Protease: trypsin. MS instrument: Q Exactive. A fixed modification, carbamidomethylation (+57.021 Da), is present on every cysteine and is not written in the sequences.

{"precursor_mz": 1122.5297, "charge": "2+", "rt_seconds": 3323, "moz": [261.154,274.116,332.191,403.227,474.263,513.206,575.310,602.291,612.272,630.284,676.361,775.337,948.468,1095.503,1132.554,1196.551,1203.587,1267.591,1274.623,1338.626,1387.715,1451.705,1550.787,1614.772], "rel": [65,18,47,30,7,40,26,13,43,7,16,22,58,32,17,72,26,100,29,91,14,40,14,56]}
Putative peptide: SWAEGVYLAATM(ox)GSQTTAAAGGK (near certain)
Modifications: oxidation on M12; Monoisotopic mass: 2243.0528 Da; Matched intensity: 98%; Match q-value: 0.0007; Order not shown by the fragments: S1-W2, A3-V6, G13-Q15, G21-K23
Ions assigned: y3 (261.154) | y4 (332.191) | y5 (403.227) | y6 (474.263) | y7 (575.310) | y8 (676.361) | y11 (948.468) | y12 (1095.503) | y13 (1196.551) | y14 (1267.591) | y15 (1338.626) | y16 (1451.705) | y17 (1614.772) | b2 (274.116) | b6 (630.284) | y13-CH4SO (1132.554) | y14-CH4SO (1203.587) | y15-CH4SO (1274.623) | y16-CH4SO (1387.715) | b5-H2O (513.206) | b6-H2O (612.272) | b7-H2O (775.337) | a6 (602.291)